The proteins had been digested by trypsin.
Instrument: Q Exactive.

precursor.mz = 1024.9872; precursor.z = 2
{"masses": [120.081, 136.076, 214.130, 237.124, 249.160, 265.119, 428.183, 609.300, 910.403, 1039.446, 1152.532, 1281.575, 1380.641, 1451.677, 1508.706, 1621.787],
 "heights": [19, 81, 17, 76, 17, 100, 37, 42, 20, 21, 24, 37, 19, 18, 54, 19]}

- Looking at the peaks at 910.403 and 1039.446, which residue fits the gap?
  Gap: 129.043 | Match: glutamate (E) | Residue mass: 129.043

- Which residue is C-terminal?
  R = arginine.

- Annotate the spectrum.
  609.300 y(5); 910.403 y(7) +WD; 1039.446 y(8) +E; 1152.532 y(9) +L; 1281.575 y(10) +E; 1380.641 y(11) +V; 1451.677 y(12) +A; 1508.706 y(13) +G; 1621.787 y(14) +I; 265.119 b(2) +TY; 428.183 b(3) +Y; 237.124 a(2); 136.076 immonium Y

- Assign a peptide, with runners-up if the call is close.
  TYYIGAVELEWDYSPSR
Reliability: high

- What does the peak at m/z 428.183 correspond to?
  The signal at m/z 428.183 is annotated b(3): the first 3 residues (TYY), charge 1+.

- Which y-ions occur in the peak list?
  y5, y7, y8, y9, y10, y11, y12, y13 and y14.